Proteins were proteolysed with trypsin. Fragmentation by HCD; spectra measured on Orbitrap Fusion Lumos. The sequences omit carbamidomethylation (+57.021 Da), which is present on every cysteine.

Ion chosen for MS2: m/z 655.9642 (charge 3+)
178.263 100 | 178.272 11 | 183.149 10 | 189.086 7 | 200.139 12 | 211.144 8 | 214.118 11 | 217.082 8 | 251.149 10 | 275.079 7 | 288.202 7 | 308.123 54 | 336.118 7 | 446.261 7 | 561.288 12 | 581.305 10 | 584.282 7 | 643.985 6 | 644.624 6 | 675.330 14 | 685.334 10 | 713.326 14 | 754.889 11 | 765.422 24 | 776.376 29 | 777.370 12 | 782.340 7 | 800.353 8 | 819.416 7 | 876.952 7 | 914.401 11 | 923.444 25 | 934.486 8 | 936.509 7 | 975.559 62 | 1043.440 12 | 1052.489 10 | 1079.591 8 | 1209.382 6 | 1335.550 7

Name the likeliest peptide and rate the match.
HIFGEESNEFTNDLGEK
Confidence in the match: 99%
Could also be: n/a

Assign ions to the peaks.
251.149 b2, 446.261 y4, 561.288 y5, 584.282 b5, 675.330 y6, 685.334 a6, 713.326 b6, 776.376 y7, 782.340 b7-H2O, 800.353 b7, 914.401 b8, 923.444 y8, 1043.440 b9, 1052.489 y9

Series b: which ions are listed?
b2, b5, b6, b7, b8 and b9.

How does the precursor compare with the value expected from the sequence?
The m/z calculates to 655.9657, so the error is -2.3 ppm.

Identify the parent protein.
Inositol polyphosphate 1-phosphatase (INPP1, A0A096NMQ4, Papio anubis), residues 75 to 91.

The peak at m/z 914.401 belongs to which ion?
The ion b8 accounts for m/z 914.401: the first 8 residues (HIFGEESN), charge 1+.